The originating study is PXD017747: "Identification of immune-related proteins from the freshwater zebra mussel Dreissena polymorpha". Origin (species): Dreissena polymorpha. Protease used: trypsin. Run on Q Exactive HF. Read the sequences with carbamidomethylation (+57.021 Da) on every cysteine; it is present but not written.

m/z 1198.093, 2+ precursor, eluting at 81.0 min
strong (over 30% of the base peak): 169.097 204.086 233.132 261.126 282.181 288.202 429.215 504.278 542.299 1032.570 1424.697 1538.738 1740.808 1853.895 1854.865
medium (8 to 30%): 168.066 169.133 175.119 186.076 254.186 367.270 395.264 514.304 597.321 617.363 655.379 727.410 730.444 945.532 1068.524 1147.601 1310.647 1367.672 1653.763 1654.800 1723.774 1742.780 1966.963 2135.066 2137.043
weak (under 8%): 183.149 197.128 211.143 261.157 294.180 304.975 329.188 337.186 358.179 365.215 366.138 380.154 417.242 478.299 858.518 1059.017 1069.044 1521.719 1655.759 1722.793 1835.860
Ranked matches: {"M(ox)IPAIISDNGGYDSSQLISELR": "confident, 99%"}
PTMs: oxidation on M1; Formula: C102H167N27O37S; Matched intensity: 76%; Bond coverage: 20 of 21; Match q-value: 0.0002; Protein: CCT-beta (DPMN_052626, A0A9D4CLM0); Protein's organism: Dreissena polymorpha; Precursor neutral mass: 2394.171 Da
Explained peaks:
mz,ion
175.12,y1
288.20,y2
417.24,y3
504.28,y4
617.36,y5
730.44,y6
858.52,y7
945.53,y8
1032.57,y9
1147.60,y10
1310.65,y11
1367.67,y12
1424.70,y13
1538.74,y14
1653.76,y15
1740.81,y16
1853.90,y17
1966.96,y18
2135.07,y20
261.13,b2
358.18,b3
429.22,b4
542.30,b5
655.38,b6
1521.72,y14-NH3
1722.79,y16-H2O
1723.77,y16-NH3
1835.86,y17-H2O
1059.02,y20-H2O++
197.13,b2-CH4SO
294.18,b3-CH4SO
365.22,b4-CH4SO
478.30,b5-CH4SO
233.13,a2
514.30,a5
169.10,internal PA
183.15,internal IP-CO
211.14,internal IP
282.18,internal IPA
395.26,internal IPAI
597.32,internal PAIISD